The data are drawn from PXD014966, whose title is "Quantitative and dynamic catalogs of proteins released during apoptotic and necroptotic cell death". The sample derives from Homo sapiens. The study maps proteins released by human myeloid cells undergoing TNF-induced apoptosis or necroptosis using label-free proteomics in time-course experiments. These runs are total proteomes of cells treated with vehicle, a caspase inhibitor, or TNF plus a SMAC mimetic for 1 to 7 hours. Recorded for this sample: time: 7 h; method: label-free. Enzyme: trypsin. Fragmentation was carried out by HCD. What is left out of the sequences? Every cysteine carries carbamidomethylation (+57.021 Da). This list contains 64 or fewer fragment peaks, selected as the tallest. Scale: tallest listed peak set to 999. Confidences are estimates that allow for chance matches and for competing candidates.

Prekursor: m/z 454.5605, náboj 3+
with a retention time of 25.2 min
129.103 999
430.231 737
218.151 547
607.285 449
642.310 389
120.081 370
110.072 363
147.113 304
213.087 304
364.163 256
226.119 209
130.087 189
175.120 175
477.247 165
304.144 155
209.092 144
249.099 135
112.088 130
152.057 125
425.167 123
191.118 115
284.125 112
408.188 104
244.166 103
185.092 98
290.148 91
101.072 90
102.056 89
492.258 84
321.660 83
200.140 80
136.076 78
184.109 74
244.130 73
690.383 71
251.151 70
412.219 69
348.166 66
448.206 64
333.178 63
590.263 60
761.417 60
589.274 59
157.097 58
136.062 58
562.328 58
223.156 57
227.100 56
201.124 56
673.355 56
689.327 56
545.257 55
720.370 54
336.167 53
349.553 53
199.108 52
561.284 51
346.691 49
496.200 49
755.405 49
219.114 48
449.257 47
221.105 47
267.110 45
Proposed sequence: DKPEHIPDPDAK, probability 0.99
PTMs: none; Theoretical neutral mass: 1360.6623 Da; Intensity explained: 72%; Bonds covered: 8 of 11; Source protein: Calreticulin (CALR, P27797); Protein's organism: Homo sapiens; Cleavage: one end was not made by the enzyme
Marked peaks: 102.06 immonium E, 110.07 immonium H, 129.10 y1-H2O+, 130.09 y1-NH3+, 147.11 y1+, 185.09 internal-PD-CO, 200.14 y2-H2O+, 201.12 y2-NH3+, 213.09 internal-PD, 218.15 y2+, 223.16 internal-HI-CO, 226.12 b2-H2O+, 227.10 b2-NH3+, 244.13 b2+, 249.10 internal-EH-H2O, 251.15 internal-HI, 267.11 internal-EH, 284.13 internal-PDA, 304.14 b5++, 321.66 y6++, 333.18 y3+, 364.16 internal-PEH, 412.22 y4-H2O+, 425.17 internal-PDPD, 430.23 y4+, 477.25 internal-PEHI, 492.26 internal-KPEH, 545.26 y5+, 589.27 b5-H2O+, 590.26 b5-NH3+, 607.29 b5+, 642.31 y6+, 689.33 internal-PEHIPD, 720.37 b6+